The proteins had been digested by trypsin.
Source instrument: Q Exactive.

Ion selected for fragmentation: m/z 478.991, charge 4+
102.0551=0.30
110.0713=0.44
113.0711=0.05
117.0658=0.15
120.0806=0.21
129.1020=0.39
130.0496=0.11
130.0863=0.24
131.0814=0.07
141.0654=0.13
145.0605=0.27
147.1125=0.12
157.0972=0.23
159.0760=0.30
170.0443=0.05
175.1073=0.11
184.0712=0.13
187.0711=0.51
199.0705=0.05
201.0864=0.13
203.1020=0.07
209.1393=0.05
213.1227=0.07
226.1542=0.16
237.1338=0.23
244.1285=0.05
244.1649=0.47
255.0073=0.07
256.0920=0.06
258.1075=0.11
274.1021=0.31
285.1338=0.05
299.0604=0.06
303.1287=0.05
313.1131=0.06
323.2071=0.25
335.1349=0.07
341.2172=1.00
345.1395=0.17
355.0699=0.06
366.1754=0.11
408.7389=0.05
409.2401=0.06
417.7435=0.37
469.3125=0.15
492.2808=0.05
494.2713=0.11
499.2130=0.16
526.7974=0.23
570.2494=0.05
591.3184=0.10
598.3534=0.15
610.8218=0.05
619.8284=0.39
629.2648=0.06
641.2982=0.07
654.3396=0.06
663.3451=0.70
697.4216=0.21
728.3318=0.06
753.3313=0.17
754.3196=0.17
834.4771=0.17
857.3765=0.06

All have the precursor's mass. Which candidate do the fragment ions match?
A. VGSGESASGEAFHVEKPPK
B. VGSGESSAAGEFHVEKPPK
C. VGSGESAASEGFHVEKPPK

VGSGESASGEAFHVEKPPK, listed as A. Matching b and y ions: 14 for A, 11 for B and 11 for C.

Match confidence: 0.99
Annotation: 147.1125: y1 +K, 244.1649: y2 +P, 341.2172: y3 +P, 469.3125: y4 +K, 598.3534: y5 +E, 697.4216: y6 +V, 834.4771: y7 +H, 417.7435: y7(2+), 526.7974: y9(2+) +AF, 591.3184: y10(2+) +E, 619.8284: y11(2+) +G, 663.3451: y12(2+) +S, 157.0972: b2 +VG, 244.1285: b3 +S, 130.0863: y1-NH3, 226.1542: y2-H2O, 323.2071: y3-H2O, 408.7389: y7-H2O(2+), 610.8218: y11-H2O(2+), 654.3396: y12-H2O(2+), 499.2130: b6-H2O, 570.2494: b7-H2O, 129.1020: a2, 117.0658: int. GS-CO, 131.0814: int. SA-CO, 141.0654: int. SA-H2O, 145.0605: int. GS, 159.0760: int. SA, 187.0711: int. GE, 201.0864: int. EA, 209.1393: int. HV-CO, 237.1338: int. HV, 256.0920: int. SGE-H2O, 258.1075: int. GEA, 274.1021: int. SGE, 285.1338: int. FH, 303.1287: int. SASG, 345.1395: int. GESA, 366.1754: int. HVE, 494.2713: int. HVEK, 102.0551: imm(E), 110.0713: imm(H), 120.0806: imm(F)